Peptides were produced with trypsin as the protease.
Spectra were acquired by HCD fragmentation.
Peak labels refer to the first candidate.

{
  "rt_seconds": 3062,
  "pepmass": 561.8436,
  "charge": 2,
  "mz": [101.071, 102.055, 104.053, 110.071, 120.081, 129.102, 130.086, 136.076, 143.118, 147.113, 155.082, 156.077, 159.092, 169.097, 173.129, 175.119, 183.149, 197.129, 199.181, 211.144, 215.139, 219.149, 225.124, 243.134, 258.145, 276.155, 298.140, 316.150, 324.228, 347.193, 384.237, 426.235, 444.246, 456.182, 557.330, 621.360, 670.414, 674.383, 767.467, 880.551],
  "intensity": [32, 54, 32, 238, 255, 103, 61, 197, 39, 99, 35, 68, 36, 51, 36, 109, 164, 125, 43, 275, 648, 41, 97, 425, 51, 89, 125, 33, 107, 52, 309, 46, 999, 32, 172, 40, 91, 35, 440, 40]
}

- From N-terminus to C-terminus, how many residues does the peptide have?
  10 residues long.

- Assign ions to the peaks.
  147.113,y1
276.155,y2
347.193,y3
444.246,y4
557.330,y5
670.414,y6
767.467,y7
384.237,y7++
880.551,y8
243.134,b2
129.102,y1-H2O
130.086,y1-NH3
258.145,y2-H2O
426.235,y4-H2O
225.124,b2-H2O
102.055,a1
215.139,a2
169.097,internal PA
183.149,internal LP-CO
211.144,internal LP
298.140,internal PAE
324.228,internal LLP
621.360,internal PLIPAE

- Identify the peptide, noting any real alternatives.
  ELLPLIPAEK
Est. probability: 0.99
Lower-ranked matches: none

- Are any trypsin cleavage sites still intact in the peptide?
  No site was missed.

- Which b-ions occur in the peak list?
  b2.